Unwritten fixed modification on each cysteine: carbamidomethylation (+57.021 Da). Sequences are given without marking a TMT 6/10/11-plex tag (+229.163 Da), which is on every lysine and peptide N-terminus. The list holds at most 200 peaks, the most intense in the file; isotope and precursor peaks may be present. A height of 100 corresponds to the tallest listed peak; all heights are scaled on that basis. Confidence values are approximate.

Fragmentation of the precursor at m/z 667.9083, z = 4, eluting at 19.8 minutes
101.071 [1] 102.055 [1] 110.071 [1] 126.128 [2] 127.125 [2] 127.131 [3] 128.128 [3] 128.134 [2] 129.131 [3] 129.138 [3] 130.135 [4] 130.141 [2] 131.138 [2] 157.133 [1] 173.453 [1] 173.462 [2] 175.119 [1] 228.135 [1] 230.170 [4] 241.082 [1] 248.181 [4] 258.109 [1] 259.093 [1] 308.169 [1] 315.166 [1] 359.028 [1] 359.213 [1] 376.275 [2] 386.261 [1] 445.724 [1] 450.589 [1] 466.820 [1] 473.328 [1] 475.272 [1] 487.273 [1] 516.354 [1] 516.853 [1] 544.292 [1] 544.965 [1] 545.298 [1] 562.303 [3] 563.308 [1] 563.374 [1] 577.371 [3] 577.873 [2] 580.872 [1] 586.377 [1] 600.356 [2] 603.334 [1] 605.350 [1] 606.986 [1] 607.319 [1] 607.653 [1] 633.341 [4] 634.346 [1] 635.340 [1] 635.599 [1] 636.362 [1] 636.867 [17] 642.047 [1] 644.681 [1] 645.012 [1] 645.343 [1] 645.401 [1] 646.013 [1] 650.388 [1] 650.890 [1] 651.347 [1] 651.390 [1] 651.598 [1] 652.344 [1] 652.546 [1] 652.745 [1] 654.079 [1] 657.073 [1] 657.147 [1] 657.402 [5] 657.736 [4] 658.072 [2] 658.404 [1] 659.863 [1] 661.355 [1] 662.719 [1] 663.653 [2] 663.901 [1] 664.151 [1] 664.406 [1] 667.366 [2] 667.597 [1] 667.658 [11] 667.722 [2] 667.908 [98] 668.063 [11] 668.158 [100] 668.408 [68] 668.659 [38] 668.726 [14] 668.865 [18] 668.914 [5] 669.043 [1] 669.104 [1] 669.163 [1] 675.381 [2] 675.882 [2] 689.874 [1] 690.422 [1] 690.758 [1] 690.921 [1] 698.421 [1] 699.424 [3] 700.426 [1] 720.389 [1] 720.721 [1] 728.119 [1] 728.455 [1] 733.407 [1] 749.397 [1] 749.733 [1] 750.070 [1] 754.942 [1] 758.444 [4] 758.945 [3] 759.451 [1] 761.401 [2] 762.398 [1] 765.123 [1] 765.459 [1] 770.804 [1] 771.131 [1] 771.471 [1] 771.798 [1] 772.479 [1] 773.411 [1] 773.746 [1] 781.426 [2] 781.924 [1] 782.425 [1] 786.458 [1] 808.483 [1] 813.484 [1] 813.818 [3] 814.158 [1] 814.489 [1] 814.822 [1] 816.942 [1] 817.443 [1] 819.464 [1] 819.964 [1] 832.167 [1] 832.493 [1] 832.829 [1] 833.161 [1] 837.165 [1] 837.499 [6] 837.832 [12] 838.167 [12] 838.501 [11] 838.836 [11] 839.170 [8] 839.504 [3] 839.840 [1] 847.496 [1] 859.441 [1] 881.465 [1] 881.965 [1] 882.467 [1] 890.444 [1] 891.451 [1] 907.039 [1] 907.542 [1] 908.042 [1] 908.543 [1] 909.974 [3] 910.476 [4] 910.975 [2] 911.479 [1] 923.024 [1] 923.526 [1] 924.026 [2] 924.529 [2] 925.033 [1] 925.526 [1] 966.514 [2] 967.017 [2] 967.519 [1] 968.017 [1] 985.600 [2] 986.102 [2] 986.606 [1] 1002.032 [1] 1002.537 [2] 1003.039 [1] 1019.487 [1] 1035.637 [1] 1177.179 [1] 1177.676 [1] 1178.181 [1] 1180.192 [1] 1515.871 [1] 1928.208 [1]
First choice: EQIVPKPEEEVAQKK
Certainty: 0.99
Lower-ranked matches: none close
Chemical formula: C109[13C]16H210N24[15N]4O34; Monoisotopic mass: 2667.5982 Da; Bond coverage: 10 of 14; Protein match: Large ribosomal subunit protein uL22 (RPL17, P18621); Organism: Homo sapiens; Stretches of unproven order: P5-K6, P7-E8, A12-K14
Fragment annotation: 101.071 (immonium Q), 102.055 (immonium E), 126.128 (reporter), 127.125 (reporter), 127.131 (reporter), 128.128 (reporter), 128.134 (reporter), 129.131 (reporter), 129.138 (reporter), 130.135 (reporter), 130.141 (reporter), 131.138 (reporter), 230.170 (tag ion), 359.213 (b(1)), 376.275 (y(1)), 466.820 (y(4)++), 487.273 (b(2)), 516.354 (y(5)++), 516.853 (y(5)++ M+1), 577.371 (b(6)++), 577.873 (b(6)++ M+1), 580.872 (y(6)++), 600.356 (b(3)), 645.401 (y(7)++), 657.402 (y(11)+++), 657.736 (y(11)+++ M+1), 658.072 (y(11)+++ M+2), 658.404 (y(11)+++ M+3), 663.653 (parent-NH3++++), 663.901 (parent-NH3++++ M+1), 664.151 (parent-NH3++++ M+2), 664.406 (parent-NH3++++ M+3), 667.908 (parent++++), 668.158 (parent++++ M+1), 668.408 (parent++++ M+2), 668.659 (parent++++ M+3), 690.422 (b(8)++), 690.921 (b(8)++ M+1), 699.424 (b(4)), 700.426 (b(4) M+1), 728.119 (y(13)+++), 728.455 (y(13)+++ M+1), 754.942 (b(9)++), 758.444 (y(9)++), 758.945 (y(9)++ M+1), 759.451 (y(9)++ M+2), 765.123 (b(14)+++), 765.459 (b(14)+++ M+1), 770.804 (y(14)+++), 819.464 (b(10)++), 819.964 (b(10)++ M+1), 985.600 (y(11)++), 986.102 (y(11)++ M+1), 986.606 (y(11)++ M+2), 1515.871 (y(9))

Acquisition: Sample origin: Homo sapiens. Enzyme used for proteolysis: trypsin. Instrument = Orbitrap Fusion; fragmentation = HCD.